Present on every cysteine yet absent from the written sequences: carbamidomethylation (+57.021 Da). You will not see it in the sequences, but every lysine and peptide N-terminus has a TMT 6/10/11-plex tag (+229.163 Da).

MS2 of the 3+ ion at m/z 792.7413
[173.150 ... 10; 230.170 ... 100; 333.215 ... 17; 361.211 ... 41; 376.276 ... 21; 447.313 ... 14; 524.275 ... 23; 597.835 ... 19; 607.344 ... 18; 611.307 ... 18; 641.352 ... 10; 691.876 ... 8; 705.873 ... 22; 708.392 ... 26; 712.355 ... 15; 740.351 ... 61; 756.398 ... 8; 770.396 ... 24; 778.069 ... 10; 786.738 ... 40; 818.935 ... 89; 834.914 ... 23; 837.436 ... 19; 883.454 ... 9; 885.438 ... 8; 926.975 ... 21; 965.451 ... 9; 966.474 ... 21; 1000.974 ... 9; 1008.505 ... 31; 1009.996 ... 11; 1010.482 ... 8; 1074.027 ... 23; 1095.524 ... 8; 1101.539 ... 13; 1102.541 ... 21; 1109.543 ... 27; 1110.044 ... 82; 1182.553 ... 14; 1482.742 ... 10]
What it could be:
* MYSEPKSEEETCAK [near certain, 99%]
PTMs: only the fixed ones
Measured neutral mass: 2375.202 Da
Order taken from the database: P5-K6
Peaks accounted for: 230.170 [intact tag] | 333.215 [a1] | 361.211 [b1] | 376.276 [y1] | 447.313 [y2] | 524.275 [b2] | 597.835 [b6^2] | 607.344 [y3] | 611.307 [b3] | 641.352 [b7^2] | 705.873 [b8^2] | 708.392 [y4] | 712.355 [a4] | 740.351 [b4] | 770.396 [b9^2] | 786.738 [parent-H2O^3] | 818.935 [y10^2] | 834.914 [b10^2] | 837.436 [y5] | 883.454 [y11^2] | 885.438 [b11^2] | 926.975 [y12^2] | 965.451 [b12^2] | 966.474 [y6] | 1000.974 [b13^2] | 1008.505 [y13^2] | 1095.524 [y7] | 1182.553 [y8]

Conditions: The sample was obtained from Homo sapiens. Sperm proteins digested with trypsin; label-free LC-MS/MS proteomics and analysis of lysine modifications (trimethyl, butyryl, propionyl, malonyl). Experimental condition: material: sperm from semen; clinical group: normal. The protease here was trypsin. For these measurements the instrument was Orbitrap Fusion and fragmentation was done by HCD.